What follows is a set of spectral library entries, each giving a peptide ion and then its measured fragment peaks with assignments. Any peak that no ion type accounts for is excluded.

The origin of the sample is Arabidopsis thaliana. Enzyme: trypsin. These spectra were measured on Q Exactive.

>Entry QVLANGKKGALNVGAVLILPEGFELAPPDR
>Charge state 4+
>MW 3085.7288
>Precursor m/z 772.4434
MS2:
467.228 / 5 y4-NH3,
484.257 / 48 y4,
555.285 / 22 y5,
560.235 / 10 internal-PEGFE,
566.296 / 2 b6-NH3,
605.305 / 3 y11-H2O++,
614.306 / 17 y11++,
668.376 / 19 y6,
670.848 / 3 y12++,
673.327 / 4 internal-PEGFEL,
702.910 / 7 b15-NH3++,
711.420 / 9 b7,
751.947 / 14 b16-H2O++,
760.955 / 23 b16++,
797.419 / 16 y7,
808.494 / 21 b17-H2O++,
817.493 / 37 b17++,
865.030 / 18 b18-H2O++,
874.036 / 34 b18++,
921.576 / 13 b19-H2O++,
930.580 / 33 b19++,
944.490 / 9 y8,
1001.513 / 26 y9,
1063.632 / 2 b11-NH3,
1072.136 / 11 b22++,
1080.646 / 3 b11,
1130.551 / 12 y10,
1176.694 / 3 b12-H2O,
1194.701 / 5 b12,
1227.606 / 100 y11,
1293.772 / 16 b13,
1340.682 / 5 y12
END
Probability correct: 99%

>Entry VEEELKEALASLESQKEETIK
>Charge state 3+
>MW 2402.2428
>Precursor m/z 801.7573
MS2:
481.763 / 18 y8++,
487.202 / 23 b4,
490.294 / 11 y4,
546.284 / 12 y9++,
600.299 / 18 b5,
602.308 / 11 y5-NH3,
619.333 / 24 y5,
646.344 / 27 y11++,
681.866 / 19 y12++,
725.718 / 46 y19+++,
738.401 / 15 y13++,
747.433 / 29 y6,
768.732 / 40 y20+++,
773.919 / 12 y14++,
795.751 / 45 precursor-H2O+++,
838.443 / 48 y15++,
857.432 / 21 b7,
875.490 / 19 y7,
884.470 / 12 b16-NH3++,
893.483 / 11 y16-H2O++,
902.497 / 73 y16++,
928.466 / 39 b8,
962.521 / 88 y8,
1022.010 / 19 b18++,
1023.552 / 30 y18++,
1041.544 / 28 b9,
1063.523 / 18 b19-H2O++,
1072.544 / 25 b19++,
1079.064 / 16 y19-H2O++,
1091.563 / 100 y9,
1112.589 / 34 b10,
1129.084 / 16 b20++,
1152.600 / 29 y20++,
1181.609 / 22 b11-H2O,
1199.625 / 42 b11,
1204.649 / 36 y10,
1291.679 / 72 y11,
1345.699 / 20 y12-NH3,
1362.715 / 65 y12,
1441.755 / 17 b13,
1675.876 / 26 y15
END
Probability correct: 99%